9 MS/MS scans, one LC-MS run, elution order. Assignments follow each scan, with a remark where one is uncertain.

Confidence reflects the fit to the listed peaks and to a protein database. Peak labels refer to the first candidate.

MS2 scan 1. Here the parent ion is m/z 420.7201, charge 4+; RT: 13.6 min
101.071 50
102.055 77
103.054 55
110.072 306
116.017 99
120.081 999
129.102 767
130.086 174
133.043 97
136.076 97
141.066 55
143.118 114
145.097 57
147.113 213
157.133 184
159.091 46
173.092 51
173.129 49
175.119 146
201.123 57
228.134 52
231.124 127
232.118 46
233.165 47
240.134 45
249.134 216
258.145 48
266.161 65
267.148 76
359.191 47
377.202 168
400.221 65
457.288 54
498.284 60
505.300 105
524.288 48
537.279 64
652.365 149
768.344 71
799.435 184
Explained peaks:
mz,ion
147.11,y1
377.20,y3
505.30,y4
652.37,y5
799.44,y6
400.22,y6(2+)
267.15,y6(3+)
266.16,b2
537.28,b5
768.34,b7
129.10,y1-H2O
130.09,y1-NH3
258.15,y2-H2O
359.19,y3-H2O
249.13,b2-NH3
232.12,b4-NH3(2+)
524.29,internal FFKT
102.06,imm. E
110.07,imm. H
120.08,imm. F
133.04,imm. C(cam)
Match: KHVDGC[Carbamidomethyl]AIFFKTEK, 99%
Intensity explained: 73%

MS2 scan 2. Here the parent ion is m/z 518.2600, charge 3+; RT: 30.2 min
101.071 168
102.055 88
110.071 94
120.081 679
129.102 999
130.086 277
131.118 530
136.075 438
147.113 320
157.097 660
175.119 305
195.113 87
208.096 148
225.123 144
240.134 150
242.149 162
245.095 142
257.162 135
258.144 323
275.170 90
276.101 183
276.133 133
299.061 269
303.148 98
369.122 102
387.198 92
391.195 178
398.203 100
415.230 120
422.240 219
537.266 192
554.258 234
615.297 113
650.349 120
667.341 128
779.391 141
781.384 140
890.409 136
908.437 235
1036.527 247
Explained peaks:
mz,ion
147.11,y1
275.17,y2
422.24,y3
537.27,y4
650.35,y5
779.39,y6
908.44,y7
1036.53,y8
157.10,b1
130.09,y1-NH3
258.14,y2-NH3
129.10,a1
257.16,a2
276.13,internal FQ
101.07,imm. Q
102.06,imm. E
120.08,imm. F
Match: [Carbamyl]-LQTMKEELDFQK, 99%
Intensity explained: 55%
From protein: Prelamin-A/C (LMNA, P02545)

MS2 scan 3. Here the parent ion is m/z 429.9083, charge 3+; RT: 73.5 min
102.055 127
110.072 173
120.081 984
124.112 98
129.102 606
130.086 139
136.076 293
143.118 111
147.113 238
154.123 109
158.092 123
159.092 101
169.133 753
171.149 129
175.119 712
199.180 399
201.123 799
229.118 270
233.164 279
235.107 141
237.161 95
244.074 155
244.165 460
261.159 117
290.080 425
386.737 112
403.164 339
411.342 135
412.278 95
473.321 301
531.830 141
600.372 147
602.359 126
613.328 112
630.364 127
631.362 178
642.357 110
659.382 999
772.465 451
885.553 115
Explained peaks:
mz,ion
175.12,y1
473.32,y4
237.16,y4(2+)
602.36,y5
659.38,y6
772.47,y7
386.74,y7(2+)
885.55,y8
403.16,b3
158.09,y1-NH3
642.36,y6-NH3
129.10,a1
102.06,imm. E
Match: [Carbamyl]-LMDLLGEGLKR, 99%
Intensity explained: 37%
From protein: Arginine--tRNA ligase, cytoplasmic (RARS1, P54136)

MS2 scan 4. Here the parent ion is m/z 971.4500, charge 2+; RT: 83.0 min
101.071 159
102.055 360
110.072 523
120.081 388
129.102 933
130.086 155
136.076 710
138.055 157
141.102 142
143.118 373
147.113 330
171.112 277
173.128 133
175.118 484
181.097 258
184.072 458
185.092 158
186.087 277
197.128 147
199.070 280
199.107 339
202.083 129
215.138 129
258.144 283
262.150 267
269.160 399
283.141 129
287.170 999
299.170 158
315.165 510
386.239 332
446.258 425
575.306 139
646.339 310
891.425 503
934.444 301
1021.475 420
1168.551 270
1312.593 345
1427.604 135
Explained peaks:
mz,ion
147.11,y1
446.26,y4
575.31,y5
646.34,y6
934.44,y9
1021.48,y10
1168.55,y11
1312.59,y13
1427.60,y14
202.08,b3
315.17,b4
129.10,y1-H2O
130.09,y1-NH3
258.14,y2-H2O
184.07,b3-H2O
287.17,a4
102.06,imm. E
120.08,imm. F
Match: GSGIVTN[Deamidated]GSFSSSNAEGLEK, 90%
Intensity explained: 52%
From protein: Rho GTPase-activating protein 24 (ARHGAP24, Q8N264)

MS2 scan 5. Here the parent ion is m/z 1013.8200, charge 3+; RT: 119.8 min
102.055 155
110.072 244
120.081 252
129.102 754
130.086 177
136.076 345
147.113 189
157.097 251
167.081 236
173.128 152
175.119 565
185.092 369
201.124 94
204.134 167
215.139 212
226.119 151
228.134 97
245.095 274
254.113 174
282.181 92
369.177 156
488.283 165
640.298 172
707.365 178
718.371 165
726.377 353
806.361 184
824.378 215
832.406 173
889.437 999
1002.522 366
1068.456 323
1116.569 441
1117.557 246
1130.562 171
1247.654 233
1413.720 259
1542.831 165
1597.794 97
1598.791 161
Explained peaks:
mz,ion
175.12,y1
488.28,y4
718.37,y6
832.41,y7
889.44,y8
1002.52,y9
1116.57,y10
1413.72,y13
707.37,y13(2+)
1597.79,y15
369.18,b3-H2O
185.09,b3-H2O(2+)
640.30,b6-H2O
824.38,b8-H2O
102.06,a1
173.13,internal SL-CO
201.12,internal SL
228.13,internal LN
1598.79,y15 13C
Match: Q[Deamidated]EKPSSPSPMPSSTPSPSLNLGNTEEAIR, 75%; or QEKPSSPSPMPSSTPSPSLNLGNTEEAIR with an M+1 precursor, 10%
The extra dalton could be deamidation or an isotope peak.
From protein: Caveolae-associated protein 2 (CAVIN2, O95810)

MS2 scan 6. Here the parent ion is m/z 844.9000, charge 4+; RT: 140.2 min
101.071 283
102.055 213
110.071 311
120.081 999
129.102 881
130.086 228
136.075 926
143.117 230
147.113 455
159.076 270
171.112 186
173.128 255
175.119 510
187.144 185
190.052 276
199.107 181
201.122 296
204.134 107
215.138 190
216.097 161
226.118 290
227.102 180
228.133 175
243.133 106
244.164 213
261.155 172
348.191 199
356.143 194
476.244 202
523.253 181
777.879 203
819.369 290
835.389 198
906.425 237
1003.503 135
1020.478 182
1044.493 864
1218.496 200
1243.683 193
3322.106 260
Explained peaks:
mz,ion
175.12,y1
476.24,y4
1044.49,y9
819.37,b6
777.88,b12(2+)
906.43,b14(2+)
101.07,imm. Q
102.06,imm. E
110.07,imm. H
120.08,imm. F
Match: RQEEFEHKEEVLQELNM[Oxidation]FPQLDDEATR, 60%

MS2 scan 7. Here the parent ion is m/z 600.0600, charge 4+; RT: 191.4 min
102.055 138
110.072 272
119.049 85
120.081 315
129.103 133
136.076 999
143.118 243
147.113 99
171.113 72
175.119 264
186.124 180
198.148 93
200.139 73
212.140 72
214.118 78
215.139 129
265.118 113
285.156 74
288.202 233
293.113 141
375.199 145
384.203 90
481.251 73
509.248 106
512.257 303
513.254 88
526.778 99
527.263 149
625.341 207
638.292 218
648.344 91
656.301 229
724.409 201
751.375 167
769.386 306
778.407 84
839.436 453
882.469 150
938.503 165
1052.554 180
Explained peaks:
mz,ion
175.12,y1
375.20,y3
512.26,y4
625.34,y5
724.41,y6
839.44,y7
938.50,y8
1052.55,y9
526.78,y9(2+)
527.26,b4
656.30,b5
769.39,b6
882.47,b7
509.25,b4-H2O
638.29,b5-H2O
751.38,b6-H2O
102.06,a1
215.14,a2
143.12,internal GI-CO
171.11,internal GI
186.12,internal NV-CO
214.12,internal NV
265.12,internal YE-CO
285.16,internal GIN
293.11,internal YE
110.07,imm. H
120.08,imm. F
136.08,imm. Y
Match: ELFHELIYEGINVDVIHAER with an M+1 precursor, 90%
Intensity explained: 83%
From protein: Probable ATP-dependent RNA helicase DDX52 (DDX52, Q9Y2R4)

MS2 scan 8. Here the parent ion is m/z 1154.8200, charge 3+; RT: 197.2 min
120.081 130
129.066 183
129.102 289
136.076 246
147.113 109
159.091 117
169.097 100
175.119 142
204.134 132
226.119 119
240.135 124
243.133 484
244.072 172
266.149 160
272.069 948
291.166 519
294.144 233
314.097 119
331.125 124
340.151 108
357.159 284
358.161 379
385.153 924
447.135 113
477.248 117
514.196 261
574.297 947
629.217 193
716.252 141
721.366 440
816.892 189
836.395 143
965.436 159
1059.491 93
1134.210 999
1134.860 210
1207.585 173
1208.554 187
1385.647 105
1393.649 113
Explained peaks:
mz,ion
147.11,y1
204.13,y2
291.17,y3
477.25,y4
574.30,y5
721.37,y6
836.40,y7
965.44,y8
1207.59,y10
1393.65,y11
816.89,y14(2+)
129.10,y1-H2O
272.07,b2-NH3
385.15,b3-NH3
514.20,b4-NH3
629.22,b5-NH3
716.25,b6-NH3
129.07,internal AG
169.10,internal PA
240.14,internal PAA
243.13,internal LE
331.13,internal SNE
340.15,internal LED-H2O
358.16,internal LED
447.14,internal EDSD
120.08,imm. F
136.08,imm. Y
159.09,imm. W
Match: QC[Carbamidomethyl]LEDSDAGASNEYDSSPAAWNKEDFPWSGK with an M+1 precursor, 45%; or Q[Deamidated]C[Carbamidomethyl]LEDSDAGASNEYDSSPAAWNKEDFPWSGK, 35%; or QC[Carbamidomethyl]LEDSDAGASN[Deamidated]EYDSSPAAWNKEDFPWSGK, 10%
From protein: ATP-dependent DNA helicase Q1 (RECQL, P46063)

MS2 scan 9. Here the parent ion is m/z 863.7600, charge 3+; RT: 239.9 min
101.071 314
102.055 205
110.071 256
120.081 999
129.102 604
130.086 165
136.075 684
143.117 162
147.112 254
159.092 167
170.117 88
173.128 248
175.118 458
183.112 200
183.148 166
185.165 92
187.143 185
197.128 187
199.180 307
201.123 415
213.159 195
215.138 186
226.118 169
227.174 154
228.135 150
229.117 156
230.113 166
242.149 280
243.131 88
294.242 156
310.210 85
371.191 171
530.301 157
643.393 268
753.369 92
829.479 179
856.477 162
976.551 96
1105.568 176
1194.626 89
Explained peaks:
mz,ion
175.12,y1
530.30,y4
643.39,y5
829.48,y7
976.55,y8
753.37,y13(2+)
229.12,b2
102.06,a1
201.12,a2
371.19,internal LQ[Deamidated]AG
101.07,imm. Q
120.08,imm. F
Match: EVQDGIELQ[Deamidated]AGDEVEFSVILNQR, 45%; or EVQ[Deamidated]DGIELQAGDEVEFSVILNQR, 35%; or EVQDGIELQAGDEVEFSVILNQR with an M+1 precursor, 5%
From protein: Cold shock domain-containing protein E1 (CSDE1, O75534)

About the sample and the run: Taxonomy: Homo sapiens. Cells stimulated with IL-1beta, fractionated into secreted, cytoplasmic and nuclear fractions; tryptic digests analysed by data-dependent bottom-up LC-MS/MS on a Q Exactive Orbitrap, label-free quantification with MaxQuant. Sample conditions: strain: HUVEC (primary human umbilical vein endothelial cells); material: endothelial cells; treatment: interleukin 1-beta; extract: nuclear protein fraction; method: label-free DDA, Q Exactive. The protease here was trypsin. Spectra were acquired by HCD fragmentation.